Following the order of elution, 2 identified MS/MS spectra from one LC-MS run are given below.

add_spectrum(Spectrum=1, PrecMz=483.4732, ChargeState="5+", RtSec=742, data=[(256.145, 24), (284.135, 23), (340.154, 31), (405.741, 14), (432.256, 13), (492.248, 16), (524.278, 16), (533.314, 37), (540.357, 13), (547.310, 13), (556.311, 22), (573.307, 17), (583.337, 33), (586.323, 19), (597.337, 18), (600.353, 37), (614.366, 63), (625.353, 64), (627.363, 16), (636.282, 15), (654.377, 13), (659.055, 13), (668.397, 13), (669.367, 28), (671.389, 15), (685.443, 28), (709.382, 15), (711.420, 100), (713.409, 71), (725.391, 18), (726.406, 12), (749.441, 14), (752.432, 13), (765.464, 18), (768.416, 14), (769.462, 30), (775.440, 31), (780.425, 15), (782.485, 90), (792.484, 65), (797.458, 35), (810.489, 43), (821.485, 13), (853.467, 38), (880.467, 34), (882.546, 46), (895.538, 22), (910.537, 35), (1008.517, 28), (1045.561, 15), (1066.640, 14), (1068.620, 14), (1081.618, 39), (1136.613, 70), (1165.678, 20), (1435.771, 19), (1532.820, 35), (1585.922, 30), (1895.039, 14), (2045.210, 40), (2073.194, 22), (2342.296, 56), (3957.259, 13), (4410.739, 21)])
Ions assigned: [(340.154, "y3"), (880.467, "y8"), (1008.517, "y9"), (1136.613, "y10"), (625.353, "y11++"), (1435.771, "y12"), (1532.820, "y13"), (2342.296, "y21"), (597.337, "b6"), (654.377, "b7"), (782.485, "b8"), (775.440, "y7-H2O"), (709.382, "y12-H2O++"), (432.256, "b9-H2O++"), (583.337, "int. PKRGSG")]
Putative peptide: APKRGSGKVPWLKQSRSPLPSH (very strong)
Mods: none
Matched intensity: 30%

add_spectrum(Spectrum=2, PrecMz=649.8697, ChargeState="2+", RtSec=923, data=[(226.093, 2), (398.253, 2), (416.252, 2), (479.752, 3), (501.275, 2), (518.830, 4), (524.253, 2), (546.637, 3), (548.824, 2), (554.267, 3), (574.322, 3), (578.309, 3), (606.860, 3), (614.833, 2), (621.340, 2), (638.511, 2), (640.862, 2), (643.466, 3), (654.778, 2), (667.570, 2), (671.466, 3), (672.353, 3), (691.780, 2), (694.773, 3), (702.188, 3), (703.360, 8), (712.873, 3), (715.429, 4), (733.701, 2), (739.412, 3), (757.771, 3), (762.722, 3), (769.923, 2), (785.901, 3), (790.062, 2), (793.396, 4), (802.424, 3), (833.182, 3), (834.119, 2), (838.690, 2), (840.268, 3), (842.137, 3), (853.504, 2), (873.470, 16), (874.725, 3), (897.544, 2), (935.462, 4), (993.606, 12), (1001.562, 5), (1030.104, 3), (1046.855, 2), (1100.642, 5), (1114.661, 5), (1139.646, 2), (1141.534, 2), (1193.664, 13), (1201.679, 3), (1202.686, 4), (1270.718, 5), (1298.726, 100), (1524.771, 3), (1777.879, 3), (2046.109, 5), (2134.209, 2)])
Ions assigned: [(703.360, "y6"), (802.424, "y7"), (873.470, "y8"), (1001.562, "y9"), (501.275, "y9++"), (1114.661, "y10"), (1201.679, "y11"), (993.606, "b9"), (1193.664, "b11"), (548.824, "y10-H2O++"), (640.862, "precursor-H2O++"), (1298.726, "precursor"), (1202.686, "y11 13C")]
Putative peptide: PSLKAVQRIAES (very strong)
Mods: none
Matched intensity: 55%

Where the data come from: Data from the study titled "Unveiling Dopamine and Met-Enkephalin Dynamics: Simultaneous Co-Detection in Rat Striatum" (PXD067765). Organism(s): Rattus norvegicus. Sample conditions: material: striatal slice releasate; extract: C18 microbead capture. No protease step here; the peptides were measured undigested. Instrument: timsTOF Pro 2.